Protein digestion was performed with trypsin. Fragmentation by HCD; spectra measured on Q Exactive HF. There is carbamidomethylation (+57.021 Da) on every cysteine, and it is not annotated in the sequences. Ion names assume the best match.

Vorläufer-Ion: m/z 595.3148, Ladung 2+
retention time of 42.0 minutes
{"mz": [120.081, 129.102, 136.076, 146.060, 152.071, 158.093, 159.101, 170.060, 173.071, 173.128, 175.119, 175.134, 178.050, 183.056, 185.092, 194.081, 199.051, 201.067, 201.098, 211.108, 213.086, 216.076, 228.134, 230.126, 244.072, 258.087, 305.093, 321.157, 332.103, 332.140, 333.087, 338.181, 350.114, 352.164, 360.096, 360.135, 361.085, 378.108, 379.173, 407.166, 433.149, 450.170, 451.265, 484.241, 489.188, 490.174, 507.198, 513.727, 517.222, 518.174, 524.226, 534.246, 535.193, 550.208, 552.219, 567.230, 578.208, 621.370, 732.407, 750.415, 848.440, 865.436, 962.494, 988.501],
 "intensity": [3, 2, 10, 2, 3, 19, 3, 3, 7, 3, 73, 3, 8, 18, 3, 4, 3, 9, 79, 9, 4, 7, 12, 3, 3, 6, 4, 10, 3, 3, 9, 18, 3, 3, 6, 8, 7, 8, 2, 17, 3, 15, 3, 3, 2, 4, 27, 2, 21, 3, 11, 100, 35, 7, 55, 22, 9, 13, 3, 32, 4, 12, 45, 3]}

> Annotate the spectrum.
* 175.119 = y1 +R
* 451.265 = y3 +YL
* 621.370 = y5 +GI
* 750.415 = y6 +E
* 865.436 = y7 +D
* 962.494 = y8 +P
* 228.134 = b2 +VQ
* 158.093 = y1-NH3
* 732.407 = y6-H2O
* 211.108 = b2-NH3
* 136.076 = Y immonium

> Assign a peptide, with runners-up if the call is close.
1. VQPDEGIYLR - 95%

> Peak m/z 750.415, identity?
It is y6 at m/z 750.415: the last 6 residues (EGIYLR), charge 1+.

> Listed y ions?
y1, y3, y5, y6, y7 and y8.